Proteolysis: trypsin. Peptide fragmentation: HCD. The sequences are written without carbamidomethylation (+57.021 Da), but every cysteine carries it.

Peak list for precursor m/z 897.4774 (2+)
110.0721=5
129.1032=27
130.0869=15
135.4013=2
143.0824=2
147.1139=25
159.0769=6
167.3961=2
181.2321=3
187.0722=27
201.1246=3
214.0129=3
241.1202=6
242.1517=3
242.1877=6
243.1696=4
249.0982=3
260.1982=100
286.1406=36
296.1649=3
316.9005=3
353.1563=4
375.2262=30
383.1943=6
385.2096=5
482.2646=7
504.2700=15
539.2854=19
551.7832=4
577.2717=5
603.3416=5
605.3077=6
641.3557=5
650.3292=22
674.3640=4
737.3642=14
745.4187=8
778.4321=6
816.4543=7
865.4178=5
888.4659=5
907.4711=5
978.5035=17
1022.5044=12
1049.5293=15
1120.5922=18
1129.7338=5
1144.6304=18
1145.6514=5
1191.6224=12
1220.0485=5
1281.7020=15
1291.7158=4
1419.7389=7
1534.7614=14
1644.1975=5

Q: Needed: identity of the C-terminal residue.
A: Lysine, symbol K.

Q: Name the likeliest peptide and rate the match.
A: DAVVQHSQLAAAVEN(deam)LK (confidence 99%)

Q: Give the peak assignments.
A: [(147.1139, "y1"), (260.1982, "y2"), (375.2262, "y3"), (504.2700, "y4"), (603.3416, "y5"), (674.3640, "y6"), (745.4187, "y7"), (816.4543, "y8"), (1144.6304, "y11"), (1281.7020, "y12"), (641.3557, "y12²⁺"), (187.0722, "b2"), (286.1406, "b3"), (385.2096, "b4"), (650.3292, "b6"), (737.3642, "b7"), (865.4178, "b8"), (978.5035, "b9"), (1049.5293, "b10"), (1120.5922, "b11"), (1191.6224, "b12"), (1419.7389, "b14"), (1534.7614, "b15"), (129.1032, "y1-H2O"), (130.0869, "y1-NH3"), (242.1877, "y2-H2O"), (243.1696, "y2-NH3"), (551.7832, "b11-H2O²⁺"), (159.0769, "a2"), (888.4659, "precursor-H2O²⁺"), (143.0824, "int AA"), (242.1517, "int QL"), (110.0721, "immonium H")]

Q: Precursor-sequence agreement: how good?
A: theoretical_mz=897.4732; error=+4.6 ppm.

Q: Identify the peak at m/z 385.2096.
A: The identity of the m/z 385.2096 peak is b4: the first 4 residues (DAVV), charge 1+.